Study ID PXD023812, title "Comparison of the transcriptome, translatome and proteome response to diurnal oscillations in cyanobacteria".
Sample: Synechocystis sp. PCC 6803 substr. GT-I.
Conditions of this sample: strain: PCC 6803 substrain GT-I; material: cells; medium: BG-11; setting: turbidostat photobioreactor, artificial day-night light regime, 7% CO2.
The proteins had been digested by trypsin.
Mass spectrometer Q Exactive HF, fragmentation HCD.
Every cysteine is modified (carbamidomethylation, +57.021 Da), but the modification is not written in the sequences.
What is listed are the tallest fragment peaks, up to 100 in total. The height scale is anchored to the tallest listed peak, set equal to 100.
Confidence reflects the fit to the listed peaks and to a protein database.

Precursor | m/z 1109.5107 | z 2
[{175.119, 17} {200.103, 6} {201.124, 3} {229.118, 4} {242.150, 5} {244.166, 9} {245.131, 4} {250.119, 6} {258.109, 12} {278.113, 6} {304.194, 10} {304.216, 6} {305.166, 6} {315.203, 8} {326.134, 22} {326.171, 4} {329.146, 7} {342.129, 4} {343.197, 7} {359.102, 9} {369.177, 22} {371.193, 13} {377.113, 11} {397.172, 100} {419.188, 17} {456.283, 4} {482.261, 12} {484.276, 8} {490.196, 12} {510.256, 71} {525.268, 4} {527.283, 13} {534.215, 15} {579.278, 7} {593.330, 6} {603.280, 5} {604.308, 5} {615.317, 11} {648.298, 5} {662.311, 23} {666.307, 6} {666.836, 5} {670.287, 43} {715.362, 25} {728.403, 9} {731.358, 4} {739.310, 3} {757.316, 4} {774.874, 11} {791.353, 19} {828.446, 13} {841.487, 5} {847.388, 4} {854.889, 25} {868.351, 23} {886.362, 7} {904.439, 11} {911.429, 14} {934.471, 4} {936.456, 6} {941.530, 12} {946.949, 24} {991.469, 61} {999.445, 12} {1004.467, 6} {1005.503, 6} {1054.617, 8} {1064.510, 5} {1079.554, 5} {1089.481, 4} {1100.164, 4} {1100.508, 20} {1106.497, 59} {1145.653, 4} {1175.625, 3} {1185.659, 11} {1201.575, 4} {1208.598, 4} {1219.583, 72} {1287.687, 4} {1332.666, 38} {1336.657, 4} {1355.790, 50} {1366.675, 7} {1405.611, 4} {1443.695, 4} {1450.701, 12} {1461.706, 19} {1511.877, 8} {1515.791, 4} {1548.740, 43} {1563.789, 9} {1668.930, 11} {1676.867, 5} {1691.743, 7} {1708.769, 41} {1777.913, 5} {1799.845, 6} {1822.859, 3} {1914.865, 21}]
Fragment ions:
m/z 175.119: y1
m/z 419.188: y3
m/z 534.215: y4
m/z 662.311: y5
m/z 791.353: y6
m/z 904.439: y7
m/z 991.469: y8
m/z 1106.497: y9
m/z 1219.583: y10
m/z 1332.666: y11
m/z 666.836: y11 2+
m/z 1461.706: y12
m/z 731.358: y12 2+
m/z 1548.740: y13
m/z 774.874: y13 2+
m/z 1708.769: y14
m/z 854.889: y14 2+
m/z 911.429: y15 2+
m/z 946.949: y16 2+
m/z 1004.467: y17 2+
m/z 326.134: b3
m/z 397.172: b4
m/z 510.256: b5
m/z 670.287: b6
m/z 757.316: b7
m/z 886.362: b8
m/z 999.445: b9
m/z 1799.845: b16
m/z 1914.865: b17
m/z 1201.575: y10-H2O
m/z 1443.695: y12-H2O
m/z 1691.743: y14-NH3
m/z 739.310: b7-H2O
m/z 868.351: b8-H2O
m/z 369.177: a4
m/z 482.261: a5
m/z 1100.508: parent-H2O 2+
m/z 201.124: int(SL)
m/z 229.118: int(LD)
m/z 359.102: int(CSE-H2O)
m/z 377.113: int(CSE)
m/z 490.196: int(LCSE)
Proposed sequence: [Gln->pyro-Glu]-QVDALCSEILDSLEKDDER 99%
Modified residues: cyclisation to pyroglutamate on the N-terminus | Calculated monoisotopic mass: 2217.0107 Da | Precursor mass error: -1.7 ppm | Explained intensity: 68% | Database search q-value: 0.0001 | From protein: Chaperone protein dnaK3 (dnaK3, P73098) | Residues: 563-581 | Organism: Synechocystis sp. | Observed mass: 2217.007 Da | Order taken from the database: Q1-V2